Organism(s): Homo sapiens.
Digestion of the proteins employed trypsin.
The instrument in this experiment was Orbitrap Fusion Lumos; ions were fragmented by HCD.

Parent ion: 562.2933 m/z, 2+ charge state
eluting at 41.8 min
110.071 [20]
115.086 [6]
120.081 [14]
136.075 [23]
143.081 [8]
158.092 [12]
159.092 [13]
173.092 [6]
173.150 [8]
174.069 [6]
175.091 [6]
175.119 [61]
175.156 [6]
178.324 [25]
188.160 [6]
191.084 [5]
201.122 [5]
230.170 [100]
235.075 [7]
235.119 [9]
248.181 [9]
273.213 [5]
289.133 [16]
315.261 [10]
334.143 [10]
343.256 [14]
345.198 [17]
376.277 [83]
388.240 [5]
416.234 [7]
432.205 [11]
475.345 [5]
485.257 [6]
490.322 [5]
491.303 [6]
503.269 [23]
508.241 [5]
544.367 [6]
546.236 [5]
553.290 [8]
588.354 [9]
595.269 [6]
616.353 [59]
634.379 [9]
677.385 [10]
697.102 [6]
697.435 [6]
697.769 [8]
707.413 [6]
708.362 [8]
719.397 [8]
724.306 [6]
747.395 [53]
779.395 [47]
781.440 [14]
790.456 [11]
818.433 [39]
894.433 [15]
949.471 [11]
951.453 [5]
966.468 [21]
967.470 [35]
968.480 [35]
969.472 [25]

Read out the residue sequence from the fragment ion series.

The precursor at m/z 562.2933 with charge 2+ has a neutral mass of 1122.572 Da.

y-ion ladder, read starting at the C-terminus, from H2O plus a proton (19.018):
y1 175.119: +156.101 = R
y? 508.241: +333.122 = a gap that fits M(+15.99) + W (order open)
y? 708.362: +200.121 = a gap that fits L/I + S, or T + V (order open)
y? 779.395: +71.033 = A
Interval from the last y ion to the full peptide (MH+): 344.18 = D with the terminal +229.16

Reading the b ions from the N-terminus, with a proton (1.007) as the start:
b1 345.198: +344.191 = D with the terminal +229.16
b2 416.234: +71.036 = A
b3 503.269: +87.035 = S
b4 616.353: +113.084 = L/I
b5 747.395: +131.042 = M
b6 818.433: +71.038 = A
b7 949.471: +131.038 = M
Remaining mass between the last b ion and MH+ - H2O: 156.10 = R

Peptide: (+229.16)-DASLMAMR | calculated mass: 1122.573 Da. The ladders do not distinguish L from I.

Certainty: 99%
Identified fragments:
  158.092 y1-NH3
  175.119 y1
  230.170 whole tag
  289.133 y2-NH3
  345.198 b1
  388.240 a2
  416.234 b2
  485.257 b3-H2O
  503.269 b3
  508.241 y4
  553.290 precursor-H2O^2
  588.354 a4
  616.353 b4
  708.362 y6
  719.397 a5
  747.395 b5
  779.395 y7
  818.433 b6
  949.471 b7